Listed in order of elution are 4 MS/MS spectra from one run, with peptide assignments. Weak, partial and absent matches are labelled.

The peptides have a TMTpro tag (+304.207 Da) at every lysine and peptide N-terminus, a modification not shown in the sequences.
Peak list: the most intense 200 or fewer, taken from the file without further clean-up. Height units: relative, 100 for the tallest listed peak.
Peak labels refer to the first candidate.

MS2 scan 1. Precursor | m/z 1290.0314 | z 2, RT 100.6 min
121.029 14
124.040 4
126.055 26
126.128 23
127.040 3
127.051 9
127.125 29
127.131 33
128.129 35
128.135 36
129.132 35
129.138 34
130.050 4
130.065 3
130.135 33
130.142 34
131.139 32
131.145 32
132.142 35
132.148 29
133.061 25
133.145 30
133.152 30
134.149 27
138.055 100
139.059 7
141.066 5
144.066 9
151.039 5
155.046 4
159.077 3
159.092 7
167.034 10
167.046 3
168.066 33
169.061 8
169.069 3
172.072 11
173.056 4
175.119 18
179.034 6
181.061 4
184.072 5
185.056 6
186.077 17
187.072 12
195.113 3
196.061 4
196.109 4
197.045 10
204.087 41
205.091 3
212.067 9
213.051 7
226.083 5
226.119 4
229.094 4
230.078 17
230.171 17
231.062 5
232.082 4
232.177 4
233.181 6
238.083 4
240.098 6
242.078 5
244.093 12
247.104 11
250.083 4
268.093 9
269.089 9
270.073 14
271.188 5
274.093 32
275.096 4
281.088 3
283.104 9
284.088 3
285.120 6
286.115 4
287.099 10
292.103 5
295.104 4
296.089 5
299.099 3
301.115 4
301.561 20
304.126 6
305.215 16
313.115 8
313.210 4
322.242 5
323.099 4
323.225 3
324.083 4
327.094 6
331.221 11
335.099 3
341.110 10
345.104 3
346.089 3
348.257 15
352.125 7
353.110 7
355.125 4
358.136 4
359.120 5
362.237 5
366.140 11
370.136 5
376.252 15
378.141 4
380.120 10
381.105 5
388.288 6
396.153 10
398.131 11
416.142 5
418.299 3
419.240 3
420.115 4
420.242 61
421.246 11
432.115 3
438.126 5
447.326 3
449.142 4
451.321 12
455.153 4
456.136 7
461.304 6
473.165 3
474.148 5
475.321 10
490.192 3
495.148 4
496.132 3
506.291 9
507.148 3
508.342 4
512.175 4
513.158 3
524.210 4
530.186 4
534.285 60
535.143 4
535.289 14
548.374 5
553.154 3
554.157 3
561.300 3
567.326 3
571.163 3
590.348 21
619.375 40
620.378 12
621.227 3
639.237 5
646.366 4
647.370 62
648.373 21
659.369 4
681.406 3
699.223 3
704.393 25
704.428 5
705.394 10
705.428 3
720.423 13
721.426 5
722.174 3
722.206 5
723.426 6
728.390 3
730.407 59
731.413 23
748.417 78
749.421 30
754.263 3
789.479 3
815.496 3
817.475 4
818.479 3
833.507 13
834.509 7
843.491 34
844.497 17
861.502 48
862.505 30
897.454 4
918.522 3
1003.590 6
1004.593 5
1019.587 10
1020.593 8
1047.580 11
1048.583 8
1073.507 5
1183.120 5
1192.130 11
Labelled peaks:
- 247.104: y2
- 304.126: y3
- 490.192: y5
- 420.242: b1
- 534.285: b2
- 647.370: b3
- 748.417: b4
- 861.502: b5
- 1047.580: b6
- 229.094: y2-18
- 230.078: y2-17
- 286.115: y3-18
- 287.099: y3-17
- 416.142: y4-17
- 473.165: y5-17
- 530.186: y6-17
- 730.407: b4-18
- 843.491: b5-18
- 506.291: a2
- 619.375: a3
- 720.423: a4
- 833.507: a5
- 1019.587: a6
- 226.083: int. GGE-18
- 244.093: int. GGE
- 283.104: int. EGN-18
- 301.115: int. EGN
- 345.104: int. DDGG
- 346.089: int. DDD
- 358.136: int. GEGN
- 359.120: int. QDD
- 474.148: int. QDDD
- 159.092: immonium W
- 305.215: cleaved tag
- 126.128: reporter ion
- 127.125: reporter ion
- 127.131: reporter ion
- 128.129: reporter ion
- 128.135: reporter ion
- 129.132: reporter ion
- 129.138: reporter ion
- 130.135: reporter ion
- 130.142: reporter ion
- 131.139: reporter ion
- 131.145: reporter ion
- 132.142: reporter ion
- 132.148: reporter ion
- 133.145: reporter ion
- 133.152: reporter ion
- 134.149: reporter ion
- 421.246: b1 isotope
- 535.289: b2 isotope
- 620.378: a3 isotope
- 648.373: b3 isotope
- 721.426: a4 isotope
- 731.413: b4-18 isotope
- 749.421: b4 isotope
- 834.509: a5 isotope
- 844.497: b5-18 isotope
- 862.505: b5 isotope
- 1020.593: a6 isotope
- 1048.583: b6 isotope
Call: DNLTLWT(ph)SDQQDDDGGEGNN isolated at M+1
ID confidence: 0.50
Lower-ranked matches: DNLTLWTS(ph)DQQDDDGGEGNN isolated at M+1, 0.35; other, 0.15
The fragments leave the site open.

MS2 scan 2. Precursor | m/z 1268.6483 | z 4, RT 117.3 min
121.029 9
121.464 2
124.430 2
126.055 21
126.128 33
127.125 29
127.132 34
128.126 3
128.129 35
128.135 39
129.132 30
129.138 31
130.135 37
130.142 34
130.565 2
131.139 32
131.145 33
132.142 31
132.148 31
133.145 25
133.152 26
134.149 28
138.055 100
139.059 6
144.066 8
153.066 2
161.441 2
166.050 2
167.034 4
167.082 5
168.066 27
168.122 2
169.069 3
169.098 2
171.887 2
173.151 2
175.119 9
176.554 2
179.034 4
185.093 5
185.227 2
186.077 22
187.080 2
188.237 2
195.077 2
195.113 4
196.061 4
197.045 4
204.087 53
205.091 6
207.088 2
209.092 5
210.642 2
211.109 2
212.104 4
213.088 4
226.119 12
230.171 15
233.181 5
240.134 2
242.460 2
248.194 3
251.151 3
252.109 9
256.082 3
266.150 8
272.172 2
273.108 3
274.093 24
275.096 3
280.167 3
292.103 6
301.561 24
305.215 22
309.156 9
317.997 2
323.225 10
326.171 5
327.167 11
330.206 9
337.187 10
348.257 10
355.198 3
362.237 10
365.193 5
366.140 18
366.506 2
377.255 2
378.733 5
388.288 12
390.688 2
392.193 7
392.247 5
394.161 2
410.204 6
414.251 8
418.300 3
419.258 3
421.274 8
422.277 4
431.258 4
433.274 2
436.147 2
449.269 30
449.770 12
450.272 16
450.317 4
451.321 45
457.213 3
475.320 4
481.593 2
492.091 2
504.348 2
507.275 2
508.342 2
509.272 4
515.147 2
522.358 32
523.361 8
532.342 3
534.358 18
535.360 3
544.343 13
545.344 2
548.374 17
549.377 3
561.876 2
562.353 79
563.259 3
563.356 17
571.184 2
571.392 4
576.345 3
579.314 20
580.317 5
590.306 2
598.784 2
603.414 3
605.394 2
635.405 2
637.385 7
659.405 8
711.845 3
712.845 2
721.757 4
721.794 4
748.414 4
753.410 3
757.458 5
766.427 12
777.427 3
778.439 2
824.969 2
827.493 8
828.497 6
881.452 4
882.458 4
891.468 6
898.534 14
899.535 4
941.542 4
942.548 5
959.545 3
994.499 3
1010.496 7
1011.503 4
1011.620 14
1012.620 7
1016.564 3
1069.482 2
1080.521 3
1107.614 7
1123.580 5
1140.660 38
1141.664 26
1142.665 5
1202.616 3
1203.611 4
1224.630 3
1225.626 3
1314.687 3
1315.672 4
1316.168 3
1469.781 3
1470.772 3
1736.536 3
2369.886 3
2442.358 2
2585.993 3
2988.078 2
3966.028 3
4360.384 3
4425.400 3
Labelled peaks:
- 451.321: y1
- 522.358: y2
- 637.385: y3
- 766.427: y4
- 881.452: y5
- 1010.496: y6
- 1123.580: y7
- 1224.630: y8
- 362.237: b1
- 449.269: b2
- 562.353: b3
- 659.405: b4
- 827.493: b6
- 898.534: b7
- 1011.620: b8
- 1140.660: b9
- 504.348: y2-18
- 748.414: y4-18
- 711.845: y10-17^2+
- 1315.672: y19-98^2+
- 431.258: b2-18
- 544.343: b3-18
- 421.274: a2
- 534.358: a3
- 240.134: int. PAA
- 266.150: int. PPA
- 309.156: int. PQT-18
- 327.167: int. PQT
- 337.187: int. PPAA
- 365.193: int. IHN
- 450.272: int. PPAAL
- 579.314: int. PPAALE
- 603.414: int. GIK
- 305.215: cleaved tag
- 126.128: reporter ion
- 127.125: reporter ion
- 127.132: reporter ion
- 128.126: reporter ion
- 128.129: reporter ion
- 128.135: reporter ion
- 129.132: reporter ion
- 129.138: reporter ion
- 130.135: reporter ion
- 130.142: reporter ion
- 131.139: reporter ion
- 131.145: reporter ion
- 132.142: reporter ion
- 132.148: reporter ion
- 133.145: reporter ion
- 133.152: reporter ion
- 134.149: reporter ion
- 422.277: a2 isotope
- 523.361: y2 isotope
- 535.360: a3 isotope
- 545.344: b3-18 isotope
- 563.356: b3 isotope
- 580.317: int. PPAALE isotope
- 828.497: b6 isotope
- 882.458: y5 isotope
- 899.535: b7 isotope
- 1011.503: y6 isotope
- 1012.620: b8 isotope
- 1141.664: b9 isotope
- 1142.665: b9 2nd isotope
- 1225.626: y8 isotope
- 1316.168: y19-98^2+ isotope
Call: GSLPPAALEPQTTVIHNPVDGIKESSDS(ph)TNTTIEDEDAK isolated at M+2
ID confidence: 0.20
Lower-ranked matches: GSLPPAALEPQTTVIHNPVDGIKES(ph)SDSTNTTIEDEDAK isolated at M+2, 0.20; GSLPPAALEPQTTVIHNPVDGIKESS(ph)DSTNTTIEDEDAK isolated at M+2, 0.20; GSLPPAALEPQTTVIHNPVDGIKESSDST(ph)NTTIEDEDAK isolated at M+2, 0.15; other, 0.25
The fragments leave the site open.

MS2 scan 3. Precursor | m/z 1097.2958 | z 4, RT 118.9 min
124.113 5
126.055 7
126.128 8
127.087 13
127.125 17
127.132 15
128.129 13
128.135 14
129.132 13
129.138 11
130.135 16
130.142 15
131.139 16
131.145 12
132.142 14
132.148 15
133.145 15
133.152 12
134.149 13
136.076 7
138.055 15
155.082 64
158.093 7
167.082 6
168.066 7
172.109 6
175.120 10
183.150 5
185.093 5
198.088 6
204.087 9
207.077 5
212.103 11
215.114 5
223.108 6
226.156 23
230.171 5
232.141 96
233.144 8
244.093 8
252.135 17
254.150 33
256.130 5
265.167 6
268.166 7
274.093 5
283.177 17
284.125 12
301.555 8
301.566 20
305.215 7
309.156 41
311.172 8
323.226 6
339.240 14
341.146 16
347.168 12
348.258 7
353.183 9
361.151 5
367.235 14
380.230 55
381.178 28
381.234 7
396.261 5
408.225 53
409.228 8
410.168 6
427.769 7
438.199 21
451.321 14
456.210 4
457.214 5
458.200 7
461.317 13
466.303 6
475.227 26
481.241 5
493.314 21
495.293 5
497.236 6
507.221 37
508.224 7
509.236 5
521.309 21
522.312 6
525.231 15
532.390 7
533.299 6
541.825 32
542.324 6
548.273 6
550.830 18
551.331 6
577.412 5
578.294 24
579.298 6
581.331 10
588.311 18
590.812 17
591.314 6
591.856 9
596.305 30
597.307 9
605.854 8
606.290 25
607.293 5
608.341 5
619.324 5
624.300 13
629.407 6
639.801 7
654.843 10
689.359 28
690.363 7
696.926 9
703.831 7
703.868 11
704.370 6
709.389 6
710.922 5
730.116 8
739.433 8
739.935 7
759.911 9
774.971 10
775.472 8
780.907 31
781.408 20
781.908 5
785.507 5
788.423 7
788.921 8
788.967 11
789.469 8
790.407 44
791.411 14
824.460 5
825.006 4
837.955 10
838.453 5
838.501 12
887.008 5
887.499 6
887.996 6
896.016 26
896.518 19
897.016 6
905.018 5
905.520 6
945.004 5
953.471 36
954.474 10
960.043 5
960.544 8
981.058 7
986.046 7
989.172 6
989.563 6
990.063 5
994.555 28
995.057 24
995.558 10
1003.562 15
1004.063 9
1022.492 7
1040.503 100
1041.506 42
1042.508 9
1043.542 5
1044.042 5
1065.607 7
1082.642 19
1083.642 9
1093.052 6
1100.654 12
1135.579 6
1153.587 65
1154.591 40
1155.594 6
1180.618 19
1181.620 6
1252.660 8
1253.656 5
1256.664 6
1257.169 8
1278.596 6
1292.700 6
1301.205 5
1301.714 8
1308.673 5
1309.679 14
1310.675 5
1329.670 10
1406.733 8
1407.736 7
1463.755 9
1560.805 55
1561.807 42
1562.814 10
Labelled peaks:
- 175.120: y1
- 232.141: y2
- 347.168: y3
- 475.227: y4
- 588.311: y5
- 689.359: y6
- 790.407: y7
- 953.471: y8
- 1040.503: y9
- 1153.587: y10
- 1252.660: y11
- 1309.679: y12
- 1406.733: y13
- 703.868: y13^2+
- 1463.755: y14
- 1560.805: y15
- 780.907: y15^2+
- 461.317: b1
- 1278.596: b7
- 639.801: b7^2+
- 703.831: b9^2+
- 158.093: y1-17
- 215.114: y2-17
- 457.214: y4-18
- 458.200: y4-17
- 1022.492: y9-18
- 1135.579: y10-18
- 629.407: b3-98
- 785.507: b4-98
- 533.299: b6-98^2+
- 1180.618: b7-98
- 590.812: b7-98^2+
- 619.324: b8-98^2+
- 1308.673: b9-98
- 654.843: b9-98^2+
- 759.911: b11-98^2+
- 788.423: b12-98^2+
- 837.955: b13-98^2+
- 945.004: b15-98^2+
- 532.390: a2
- 127.087: int. PG-28
- 155.082: int. PG
- 167.082: int. SP-18
- 185.093: int. SP
- 212.103: int. GPG
- 244.093: int. DQ
- 252.135: int. PPG
- 254.150: int. VPG
- 268.166: int. PIG
- 284.125: int. PGE
- 309.156: int. PGPG
- 311.172: int. GPGV
- 341.146: int. DGAP
- 367.235: int. PIGV
- 381.178: int. PPGE
- 408.225: int. PGPGV
- 438.199: int. PPGEG
- 466.303: int. PIGVV
- 521.309: int. PGPGVI
- 525.231: int. PPGEGS
- 581.331: int. PIGVVD
- 136.076: immonium Y
- 305.215: cleaved tag
- 126.128: reporter ion
- 127.125: reporter ion
- 127.132: reporter ion
- 128.129: reporter ion
- 128.135: reporter ion
- 129.132: reporter ion
- 129.138: reporter ion
- 130.135: reporter ion
- 130.142: reporter ion
- 131.139: reporter ion
- 131.145: reporter ion
- 132.142: reporter ion
- 132.148: reporter ion
- 133.145: reporter ion
- 133.152: reporter ion
- 134.149: reporter ion
- 233.144: y2 isotope
- 409.228: int. PGPGV isotope
- 522.312: int. PGPGVI isotope
- 591.314: b7-98^2+ isotope
- 690.363: y6 isotope
- 704.370: y13^2+ isotope
- 781.408: y15^2+ isotope
- 781.908: y15^2+ 2nd isotope
- 788.921: b12-98^2+ isotope
- 791.411: y7 isotope
- 838.453: b13-98^2+ isotope
- 954.474: y8 isotope
- 1041.506: y9 isotope
- 1042.508: y9 2nd isotope
- 1154.591: y10 isotope
- 1155.594: y10 2nd isotope
- 1181.620: b7-98 isotope
- 1253.656: y11 isotope
- 1310.675: y12 isotope
- 1407.736: y13 isotope
- 1561.807: y15 isotope
- 1562.814: y15 2nd isotope
Call: RVS(ph)RS(ph)LDGAPIGVVDQSPPGEGSVPGPGVISYTTIQDGR isolated at M+1
ID confidence: 0.98
Chemical formula: C176[13C]7H301N51[15N]2O67P2
Calculated mass: 4384.1426 Da
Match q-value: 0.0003

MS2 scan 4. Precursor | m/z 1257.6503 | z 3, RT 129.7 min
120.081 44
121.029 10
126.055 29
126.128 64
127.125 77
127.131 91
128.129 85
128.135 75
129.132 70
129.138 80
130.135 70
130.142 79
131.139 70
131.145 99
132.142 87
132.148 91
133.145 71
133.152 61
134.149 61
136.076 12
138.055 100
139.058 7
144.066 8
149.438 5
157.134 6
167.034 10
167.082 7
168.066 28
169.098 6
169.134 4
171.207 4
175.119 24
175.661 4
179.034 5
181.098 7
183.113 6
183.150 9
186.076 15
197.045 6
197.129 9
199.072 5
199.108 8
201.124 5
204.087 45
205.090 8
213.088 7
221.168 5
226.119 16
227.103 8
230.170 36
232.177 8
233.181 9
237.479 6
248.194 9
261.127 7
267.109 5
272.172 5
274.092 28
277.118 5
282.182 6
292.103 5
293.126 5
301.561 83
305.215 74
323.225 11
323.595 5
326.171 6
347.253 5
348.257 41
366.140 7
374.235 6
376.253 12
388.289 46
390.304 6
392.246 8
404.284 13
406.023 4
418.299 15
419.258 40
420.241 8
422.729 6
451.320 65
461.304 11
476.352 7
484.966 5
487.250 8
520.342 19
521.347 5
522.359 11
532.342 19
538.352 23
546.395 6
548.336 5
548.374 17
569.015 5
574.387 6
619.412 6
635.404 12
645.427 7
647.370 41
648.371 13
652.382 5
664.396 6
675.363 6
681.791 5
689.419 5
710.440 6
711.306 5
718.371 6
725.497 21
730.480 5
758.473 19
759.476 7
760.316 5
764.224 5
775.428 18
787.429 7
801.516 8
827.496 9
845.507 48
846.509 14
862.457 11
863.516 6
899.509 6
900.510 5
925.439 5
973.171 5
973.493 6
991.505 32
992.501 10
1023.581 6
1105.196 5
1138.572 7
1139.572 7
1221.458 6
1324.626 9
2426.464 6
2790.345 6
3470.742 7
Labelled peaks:
- 538.352: y2
- 863.516: y5
- 419.258: b1
- 532.342: b2
- 647.370: b3
- 775.428: b4
- 862.457: b5
- 991.505: b6
- 1138.572: b7
- 1324.626: b9
- 520.342: y2-18
- 619.412: y3-18
- 845.507: y5-18
- 973.493: b6-18
- 326.171: int. PEV
- 758.473: int. KPEV
- 120.081: immonium F
- 305.215: cleaved tag
- 126.128: reporter ion
- 127.125: reporter ion
- 127.131: reporter ion
- 128.129: reporter ion
- 128.135: reporter ion
- 129.132: reporter ion
- 129.138: reporter ion
- 130.135: reporter ion
- 130.142: reporter ion
- 131.139: reporter ion
- 131.145: reporter ion
- 132.142: reporter ion
- 132.148: reporter ion
- 133.145: reporter ion
- 133.152: reporter ion
- 134.149: reporter ion
- 521.347: y2-18 isotope
- 648.371: b3 isotope
- 759.476: int. KPEV isotope
- 846.509: y5-18 isotope
- 992.501: b6 isotope
- 1139.572: b7 isotope
Call: NIDQSEFEGFS(ph)FVNSEFLKPEVKS isolated at M+1
ID confidence: 0.45
Lower-ranked matches: NIDQSEFEGFSFVNS(ph)EFLKPEVKS isolated at M+1, 0.40
The fragments leave the site open.

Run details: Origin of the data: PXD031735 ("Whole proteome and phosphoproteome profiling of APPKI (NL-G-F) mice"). The biological source of the sample is Mus musculus. Recorded for this sample: material: brain. Proteins were digested with trypsin. Fragmentation by HCD; spectra measured on Q Exactive HF.